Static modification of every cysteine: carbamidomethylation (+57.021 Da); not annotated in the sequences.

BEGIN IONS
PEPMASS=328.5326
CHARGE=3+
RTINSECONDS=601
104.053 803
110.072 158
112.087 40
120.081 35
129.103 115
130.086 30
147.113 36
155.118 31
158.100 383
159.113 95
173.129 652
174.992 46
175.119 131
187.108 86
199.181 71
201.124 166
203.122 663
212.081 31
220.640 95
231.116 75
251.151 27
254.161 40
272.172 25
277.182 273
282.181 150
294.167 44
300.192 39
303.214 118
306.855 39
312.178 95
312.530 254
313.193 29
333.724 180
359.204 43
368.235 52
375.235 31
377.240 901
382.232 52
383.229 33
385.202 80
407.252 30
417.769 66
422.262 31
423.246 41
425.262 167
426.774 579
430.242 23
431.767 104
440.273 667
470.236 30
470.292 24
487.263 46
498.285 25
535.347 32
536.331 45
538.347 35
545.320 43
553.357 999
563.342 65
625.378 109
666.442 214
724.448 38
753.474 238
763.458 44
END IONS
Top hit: MVSIIHRK (99%)
Intensity explained: 78%
Bonds covered: 7 of 7
Measured neutral mass: 982.576 Da
Residues whose order the peaks leave open: none
Peak labels: 104.053 Imm-M, 110.072 Imm-H, 112.087 Imm-R-NH3, 129.103 y1-H2O, 130.086 y1-NH3, 147.113 y1, 159.113 int VS-CO, 173.129 int SI-CO, 187.108 int VS, 201.124 int SI, 203.122 a2, 220.640 y3 2+, 231.116 b2, 251.151 int IH, 277.182 y4 2+, 282.181 int VSI-H2O, 294.167 int HR, 300.192 int VSI, 303.214 y2, 333.724 y5 2+, 368.235 y6-H2O 2+, 377.240 y6 2+, 407.252 int IHR, 417.769 y7-H2O 2+, 422.262 y3-H2O, 423.246 y3-NH3, 426.774 y7 2+, 440.273 y3, 535.347 y4-H2O, 536.331 y4-NH3, 553.357 y4, 666.442 y5, 753.474 y6

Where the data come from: Source species: Homo sapiens. Experimental condition: strain: U2OS; material: cells; method: Q Exactive HF; fraction: F6. The sample was digested using trypsin. Method used for fragmentation: HCD.